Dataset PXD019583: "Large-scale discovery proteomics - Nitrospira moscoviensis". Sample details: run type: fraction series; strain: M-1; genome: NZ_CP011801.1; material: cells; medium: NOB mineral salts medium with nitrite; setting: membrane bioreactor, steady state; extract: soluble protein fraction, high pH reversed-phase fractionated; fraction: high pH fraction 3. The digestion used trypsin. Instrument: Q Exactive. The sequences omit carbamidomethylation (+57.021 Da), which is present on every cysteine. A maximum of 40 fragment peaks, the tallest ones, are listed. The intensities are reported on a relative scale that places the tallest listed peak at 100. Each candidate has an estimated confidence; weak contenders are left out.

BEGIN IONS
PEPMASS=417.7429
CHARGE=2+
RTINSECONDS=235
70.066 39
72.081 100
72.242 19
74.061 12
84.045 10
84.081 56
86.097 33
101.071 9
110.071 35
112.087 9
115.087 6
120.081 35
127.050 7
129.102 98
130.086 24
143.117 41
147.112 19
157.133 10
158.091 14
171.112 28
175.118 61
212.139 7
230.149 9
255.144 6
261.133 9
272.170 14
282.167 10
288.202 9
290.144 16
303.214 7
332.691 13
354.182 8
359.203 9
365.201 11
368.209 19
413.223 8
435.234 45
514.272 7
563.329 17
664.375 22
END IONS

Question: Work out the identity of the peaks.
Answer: 70.07 immonium P; 72.08 immonium V; 74.06 immonium T; 84.08 immonium K-NH3; 112.09 immonium R-NH3; 143.12 a2; 158.09 y1-NH3; 171.11 b2; 175.12 y1; 212.14 internal TK-H2O; 230.15 internal TK; 255.14 y2-NH3; 272.17 y2; 332.69 y5 2+; 359.20 y6-H2O 2+; 368.21 y6 2+; 435.23 y3; 664.38 y5

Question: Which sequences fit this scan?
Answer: VATKYPR
Certainty: 99%

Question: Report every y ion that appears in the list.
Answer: y1, y2, y3, y5 and y6.

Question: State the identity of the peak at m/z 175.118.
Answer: m/z 175.118 is labelled y1, which refers to the last residue (R), charge 1+.

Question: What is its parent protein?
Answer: ATP phosphoribosyltransferase (hisG, A0A0K2G8S0), residues 118 to 124.

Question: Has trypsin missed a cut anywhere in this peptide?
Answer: Yes, 1; the enzyme did not cut after K4.